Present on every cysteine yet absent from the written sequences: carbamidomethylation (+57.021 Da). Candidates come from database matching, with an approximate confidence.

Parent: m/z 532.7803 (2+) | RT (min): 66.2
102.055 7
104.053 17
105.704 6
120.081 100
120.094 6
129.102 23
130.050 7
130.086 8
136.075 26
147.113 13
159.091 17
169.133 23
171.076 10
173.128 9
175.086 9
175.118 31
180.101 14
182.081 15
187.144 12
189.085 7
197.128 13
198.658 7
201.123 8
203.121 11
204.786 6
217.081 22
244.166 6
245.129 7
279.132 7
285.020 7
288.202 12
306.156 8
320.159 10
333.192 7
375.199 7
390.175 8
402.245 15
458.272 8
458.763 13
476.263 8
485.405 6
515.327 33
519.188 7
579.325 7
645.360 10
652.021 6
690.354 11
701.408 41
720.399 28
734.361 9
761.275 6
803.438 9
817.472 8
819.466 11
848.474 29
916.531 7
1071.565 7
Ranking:
* TDFWLNLR (high, 99%)
Calculated mass: 1063.5451 Da
Mass error: +0.9 ppm
Backbone bonds with an ion: 6 of 7
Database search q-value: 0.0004
Protein match: Ubiquitin-like protein 4A (LOC116297779, A0A6P8HZY1)
Residues: 87-94
Precursor neutral mass: 1063.546 Da
Stretches of unproven order: T1-D2
Peak labels: 120.08 (imm F); 159.09 (imm W); 175.12 (y1); 189.09 (a2); 217.08 (b2); 288.20 (y2); 402.25 (y3); 515.33 (y4); 701.41 (y5); 848.47 (y6)

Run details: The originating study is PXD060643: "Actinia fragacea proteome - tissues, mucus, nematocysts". Species sampled: Actinia fragacea. Sample details: material: nematocysts; extract: SDT buffer protein extract, trypsin digest. The proteins had been digested by trypsin. Data acquired on Q Exactive HF.